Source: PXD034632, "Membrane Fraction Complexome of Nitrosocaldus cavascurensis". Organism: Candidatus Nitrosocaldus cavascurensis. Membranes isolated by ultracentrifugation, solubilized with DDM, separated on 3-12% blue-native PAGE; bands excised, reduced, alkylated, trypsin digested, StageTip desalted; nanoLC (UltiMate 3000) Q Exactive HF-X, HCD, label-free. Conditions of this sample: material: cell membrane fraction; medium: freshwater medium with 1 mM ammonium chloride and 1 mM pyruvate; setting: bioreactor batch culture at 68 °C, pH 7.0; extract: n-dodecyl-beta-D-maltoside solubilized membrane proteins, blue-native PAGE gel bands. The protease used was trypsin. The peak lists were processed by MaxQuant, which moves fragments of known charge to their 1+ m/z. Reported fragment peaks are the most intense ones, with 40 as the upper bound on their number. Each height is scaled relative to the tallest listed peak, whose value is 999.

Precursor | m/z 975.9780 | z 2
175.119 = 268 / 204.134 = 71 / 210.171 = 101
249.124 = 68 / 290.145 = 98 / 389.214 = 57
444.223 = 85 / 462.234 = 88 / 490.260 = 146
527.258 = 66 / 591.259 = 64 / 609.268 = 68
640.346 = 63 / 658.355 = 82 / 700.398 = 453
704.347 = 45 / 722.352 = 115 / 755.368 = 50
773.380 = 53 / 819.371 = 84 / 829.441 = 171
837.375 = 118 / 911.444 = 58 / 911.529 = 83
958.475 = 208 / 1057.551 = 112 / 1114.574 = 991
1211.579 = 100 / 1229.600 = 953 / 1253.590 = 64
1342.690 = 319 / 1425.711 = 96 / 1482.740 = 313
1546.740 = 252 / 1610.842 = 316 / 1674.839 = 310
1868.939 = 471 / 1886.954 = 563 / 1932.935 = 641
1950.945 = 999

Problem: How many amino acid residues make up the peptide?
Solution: Number of residues: 17.

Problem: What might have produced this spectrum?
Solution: EFKGM(ox)LN(deam)GVEEPITVDR
Estimated confidence: 99%

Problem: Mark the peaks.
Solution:
175.119,y1
249.124,a2
290.145,y2
389.214,y3
444.223,b4-H2O
462.234,b4
490.260,y4
591.259,b5-H2O
609.268,b5
658.355,b6-CH4SO
700.398,y6
704.347,b6-H2O
722.352,b6
773.380,b7-CH4SO
819.371,b7-H2O
829.441,y7
837.375,b7
958.475,y8
1057.551,y9
1114.574,y10
1211.579,y11-H2O
1229.600,y11
1342.690,y12
1425.711,y13-CH4SO
1482.740,y14-CH4SO
1546.740,y14
1610.842,y15-CH4SO
1674.839,y15
1950.945,p

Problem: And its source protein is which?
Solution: Putative S-layer domain protein (NCAV_1577, A0A2K5ASX3), residues 254 to 270.

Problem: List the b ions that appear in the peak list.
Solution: b4, b5, b6 and b7.

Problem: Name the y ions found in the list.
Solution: y1, y2, y3, y4, y6, y7, y8, y9, y10, y11, y12, y14 and y15.